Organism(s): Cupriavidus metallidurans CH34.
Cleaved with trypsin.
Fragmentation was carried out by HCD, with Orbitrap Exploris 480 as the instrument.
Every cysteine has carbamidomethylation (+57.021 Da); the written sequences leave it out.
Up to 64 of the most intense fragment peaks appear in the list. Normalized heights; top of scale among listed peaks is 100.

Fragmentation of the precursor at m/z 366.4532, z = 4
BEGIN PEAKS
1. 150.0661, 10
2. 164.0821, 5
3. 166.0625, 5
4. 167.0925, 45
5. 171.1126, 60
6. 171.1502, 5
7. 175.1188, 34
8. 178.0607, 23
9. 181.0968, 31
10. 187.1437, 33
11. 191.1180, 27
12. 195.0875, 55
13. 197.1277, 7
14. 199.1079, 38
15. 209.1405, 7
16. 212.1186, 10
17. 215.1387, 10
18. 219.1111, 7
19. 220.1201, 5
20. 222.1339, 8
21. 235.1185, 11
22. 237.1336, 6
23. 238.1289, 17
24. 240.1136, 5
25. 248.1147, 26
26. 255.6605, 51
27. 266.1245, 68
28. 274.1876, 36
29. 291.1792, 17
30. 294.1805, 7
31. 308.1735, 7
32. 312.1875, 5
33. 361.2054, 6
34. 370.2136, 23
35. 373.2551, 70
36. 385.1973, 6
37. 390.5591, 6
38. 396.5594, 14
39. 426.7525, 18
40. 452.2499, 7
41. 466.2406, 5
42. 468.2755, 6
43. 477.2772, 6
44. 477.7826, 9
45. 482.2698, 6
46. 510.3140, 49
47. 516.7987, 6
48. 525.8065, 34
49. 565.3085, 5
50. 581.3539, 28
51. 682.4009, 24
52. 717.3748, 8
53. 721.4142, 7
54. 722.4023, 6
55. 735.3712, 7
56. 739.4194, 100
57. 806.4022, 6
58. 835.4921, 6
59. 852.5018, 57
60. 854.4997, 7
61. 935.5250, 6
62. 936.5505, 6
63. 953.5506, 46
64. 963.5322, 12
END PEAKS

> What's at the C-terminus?
R (arginine).

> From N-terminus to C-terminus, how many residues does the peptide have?
The peptide has 14 residues.

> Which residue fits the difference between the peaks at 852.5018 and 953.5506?
Here the gap is 101.0488, a match for threonine (T) with its residue mass of 101.0477.

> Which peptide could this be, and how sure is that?
1. FAGHPTLGTAHVVR: high

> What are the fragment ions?
m/z 167.0925: int. GH-CO
m/z 171.1126: int. LG
m/z 175.1188: y1
m/z 181.0968: int. PT-H2O
m/z 187.1437: int. TL-CO
m/z 191.1180: a2
m/z 195.0875: int. GH
m/z 197.1277: int. TL-H2O
m/z 199.1079: int. PT
m/z 209.1405: int. HV-CO
m/z 215.1387: int. TL
m/z 219.1111: b2
m/z 235.1185: int. HP
m/z 237.1336: int. HV
m/z 255.6605: y4^2+
m/z 266.1245: int. AGH
m/z 274.1876: y2
m/z 291.1792: y5^2+
m/z 308.1735: int. AHV
m/z 361.2054: y7-H2O^2+
m/z 370.2136: y7^2+
m/z 373.2551: y3
m/z 396.5594: y11^3+
m/z 426.7525: y8^2+
m/z 468.2755: y9-H2O^2+
m/z 477.2772: y9^2+
m/z 510.3140: y4
m/z 516.7987: y10-H2O^2+
m/z 525.8065: y10^2+
m/z 581.3539: y5
m/z 682.4009: y6
m/z 721.4142: y7-H2O
m/z 739.4194: y7
m/z 852.5018: y8
m/z 953.5506: y9

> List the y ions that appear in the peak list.
y1, y2, y3, y4, y5, y6, y7, y8, y9, y10 and y11.

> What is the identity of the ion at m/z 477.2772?
What appears at m/z 477.2772 is y9^2+, namely the last 9 residues (TLGTAHVVR), charge 2+.